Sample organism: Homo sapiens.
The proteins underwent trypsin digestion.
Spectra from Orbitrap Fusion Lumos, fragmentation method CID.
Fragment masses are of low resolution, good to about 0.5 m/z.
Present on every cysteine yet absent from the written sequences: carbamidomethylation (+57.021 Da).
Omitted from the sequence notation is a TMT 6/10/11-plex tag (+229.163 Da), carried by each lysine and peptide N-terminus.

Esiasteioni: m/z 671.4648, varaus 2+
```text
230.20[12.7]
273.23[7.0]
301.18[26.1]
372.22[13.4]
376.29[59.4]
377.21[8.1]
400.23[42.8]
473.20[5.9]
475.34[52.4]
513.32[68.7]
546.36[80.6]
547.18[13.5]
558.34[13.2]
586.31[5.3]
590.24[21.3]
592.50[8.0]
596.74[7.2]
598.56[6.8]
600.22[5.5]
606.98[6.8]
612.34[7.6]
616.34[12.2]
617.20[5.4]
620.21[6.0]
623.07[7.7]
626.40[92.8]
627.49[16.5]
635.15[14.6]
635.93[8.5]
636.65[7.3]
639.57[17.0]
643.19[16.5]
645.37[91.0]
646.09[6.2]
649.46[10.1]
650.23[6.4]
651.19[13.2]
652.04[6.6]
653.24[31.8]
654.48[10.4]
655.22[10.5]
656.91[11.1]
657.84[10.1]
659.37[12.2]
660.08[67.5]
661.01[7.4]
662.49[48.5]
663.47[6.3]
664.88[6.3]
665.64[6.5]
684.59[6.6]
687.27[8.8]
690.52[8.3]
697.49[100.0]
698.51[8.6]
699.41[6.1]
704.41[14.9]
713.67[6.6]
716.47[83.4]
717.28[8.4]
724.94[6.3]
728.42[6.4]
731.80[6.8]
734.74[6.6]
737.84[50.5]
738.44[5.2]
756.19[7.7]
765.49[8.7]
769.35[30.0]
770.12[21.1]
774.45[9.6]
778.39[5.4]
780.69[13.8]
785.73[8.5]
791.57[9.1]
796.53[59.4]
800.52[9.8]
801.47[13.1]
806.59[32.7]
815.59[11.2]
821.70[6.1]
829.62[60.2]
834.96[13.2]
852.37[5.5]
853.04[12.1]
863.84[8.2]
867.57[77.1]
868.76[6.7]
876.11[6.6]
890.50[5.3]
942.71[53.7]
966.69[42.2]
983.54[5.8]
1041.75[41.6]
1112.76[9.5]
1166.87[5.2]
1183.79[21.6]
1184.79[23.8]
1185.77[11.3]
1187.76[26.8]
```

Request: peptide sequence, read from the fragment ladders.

In neutral form, the 2+ precursor at m/z 671.4648 has a mass of 1340.915 Da.

Take water plus a proton (19.018) as the start and read the y series from the C-terminus:
y1 376.29: +357.27 = K(+229.16)
y2 475.34: +99.05 = V
y3 546.36: +71.02 = A
y4 645.37: +99.01 = V
y5 716.47: +71.10 = A
y6 829.62: +113.15 = L/I
y7 942.71: +113.09 = L/I
y8 1041.75: +99.04 = V
Step from the final y ion to the whole peptide (MH+): 300.17 = A with the terminal +229.16

b series, N-terminal residue first, counted from a proton (1.007):
b1 301.18: +300.17 = A with the terminal +229.16
b2 400.23: +99.05 = V
b3 513.32: +113.09 = L/I
b4 626.40: +113.08 = L/I
b5 697.49: +71.09 = A
b6 796.53: +99.04 = V
b7 867.57: +71.04 = A
b8 966.69: +99.12 = V
Last b -> MH+ - H2O (whole peptide): 357.22 = K(+229.16)

Match = AVLLAVAVK, mass (calc.) = 1340.916 Da. Note that the steps do not separate L from I.

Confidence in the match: 0.99
Assignments: a1 = 273.23, b1 = 301.18, a2 = 372.22, y1 = 376.29, y1 iso1 = 377.21, b2 = 400.23, y2 = 475.34, b3 = 513.32, y3 = 546.36, y3 iso1 = 547.18, b4 = 626.40, b4 iso1 = 627.49, y4 = 645.37, prec-H2O^2+ = 662.49, b5 = 697.49, b5 iso1 = 698.51, y5 = 716.47, y5 iso1 = 717.28, b6 = 796.53, y6 = 829.62, b7 = 867.57, b7 iso1 = 868.76, y7 = 942.71, b8 = 966.69, y8 = 1041.75